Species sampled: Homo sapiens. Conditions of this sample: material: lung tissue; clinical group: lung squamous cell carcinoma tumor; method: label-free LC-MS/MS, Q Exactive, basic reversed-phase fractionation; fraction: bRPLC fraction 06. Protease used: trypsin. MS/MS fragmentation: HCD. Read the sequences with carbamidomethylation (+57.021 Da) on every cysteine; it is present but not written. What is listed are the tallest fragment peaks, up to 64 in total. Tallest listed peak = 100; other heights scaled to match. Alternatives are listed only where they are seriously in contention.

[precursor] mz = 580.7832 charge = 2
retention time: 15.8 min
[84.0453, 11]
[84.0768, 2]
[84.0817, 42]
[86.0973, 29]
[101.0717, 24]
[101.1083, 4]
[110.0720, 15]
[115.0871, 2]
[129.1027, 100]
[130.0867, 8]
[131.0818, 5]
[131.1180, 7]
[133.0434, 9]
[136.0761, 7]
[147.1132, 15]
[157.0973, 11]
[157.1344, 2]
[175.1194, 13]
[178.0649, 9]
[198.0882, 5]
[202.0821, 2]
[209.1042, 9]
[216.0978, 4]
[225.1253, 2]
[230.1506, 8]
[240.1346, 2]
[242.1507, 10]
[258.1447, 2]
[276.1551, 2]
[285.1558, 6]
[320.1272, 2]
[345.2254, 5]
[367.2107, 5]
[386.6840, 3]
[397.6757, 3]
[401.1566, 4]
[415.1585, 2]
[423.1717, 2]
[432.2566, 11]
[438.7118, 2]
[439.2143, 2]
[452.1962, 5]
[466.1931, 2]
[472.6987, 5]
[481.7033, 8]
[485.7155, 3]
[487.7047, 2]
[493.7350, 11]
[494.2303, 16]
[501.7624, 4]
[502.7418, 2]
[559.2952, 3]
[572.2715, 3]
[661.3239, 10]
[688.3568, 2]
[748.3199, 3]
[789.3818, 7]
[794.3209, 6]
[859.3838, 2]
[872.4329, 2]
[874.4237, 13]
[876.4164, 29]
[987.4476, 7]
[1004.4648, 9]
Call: (+43.01)-IQSQNDREK
Match confidence: 0.90
Modified residues: carbamylation on the N-terminus | Precursor error: -5.4 ppm | Intensity explained: 65% | Cleavages seen: 7 of 8 | Protein: Leucine--tRNA ligase, cytoplasmic (LARS1, Q9P2J5) | Location: 451-459 | Organism: Homo sapiens | Order not fixed by the main ion series: N5-D6
Peak identities:
m/z 129.1027: a1
m/z 84.0817: immonium K-NH3
m/z 876.4164: y7
m/z 86.0973: immonium L/I
m/z 101.0717: immonium Q
m/z 494.2303: y8-NH3²⁺
m/z 147.1132: y1
m/z 84.0453: immonium E-H2O
m/z 157.0973: b1
m/z 432.2566: y3
m/z 493.7350: y8-H2O²⁺
m/z 661.3239: y5
m/z 130.0867: y1-NH3
m/z 987.4476: y8-NH3
m/z 789.3818: y6
m/z 285.1558: b2
m/z 198.0882: internal QS-H2O
m/z 101.1083: immonium K
m/z 216.0978: internal QS
m/z 572.2715: p-NH3²⁺
m/z 386.6840: y6-NH3²⁺
m/z 859.3838: y7-NH3
m/z 258.1447: y2-H2O
m/z 502.7418: y8²⁺
m/z 438.7118: y7²⁺
m/z 276.1551: y2